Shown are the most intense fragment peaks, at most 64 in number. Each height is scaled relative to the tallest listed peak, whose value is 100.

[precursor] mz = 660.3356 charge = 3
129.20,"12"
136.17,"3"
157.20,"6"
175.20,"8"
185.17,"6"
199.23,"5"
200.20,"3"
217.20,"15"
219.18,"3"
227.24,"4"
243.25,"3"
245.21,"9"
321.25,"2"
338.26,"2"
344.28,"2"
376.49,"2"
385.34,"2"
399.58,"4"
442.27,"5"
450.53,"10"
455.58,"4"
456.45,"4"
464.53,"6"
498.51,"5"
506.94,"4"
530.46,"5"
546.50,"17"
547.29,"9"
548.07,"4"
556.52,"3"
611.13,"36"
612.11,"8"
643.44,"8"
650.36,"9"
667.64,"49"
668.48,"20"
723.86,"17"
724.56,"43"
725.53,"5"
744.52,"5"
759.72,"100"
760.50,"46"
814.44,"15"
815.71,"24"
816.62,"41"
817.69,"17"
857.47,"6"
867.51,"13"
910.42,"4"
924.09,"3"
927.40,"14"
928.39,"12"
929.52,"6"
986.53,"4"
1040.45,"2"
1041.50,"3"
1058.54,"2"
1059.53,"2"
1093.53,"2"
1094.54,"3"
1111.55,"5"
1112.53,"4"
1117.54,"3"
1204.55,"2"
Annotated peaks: {"157.20": "y1-H2O", "175.20": "y1", "530.46": "y4", "611.13": "y10++", "643.44": "y5", "667.64": "y11++", "723.86": "y12-H2O++", "759.72": "b7", "857.47": "y7", "986.53": "y8"}
ID: VSRGDMLSM[Oxidation]EDVLEILR [70%]; alternatively VSRGDM[Oxidation]LSMEDVLEILR [20%]

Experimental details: Digested with trypsin. The instrument in this experiment was Orbitrap Fusion; ions were fragmented by HCD. Low-resolution MS/MS; allow 0.5 m/z on fragment masses.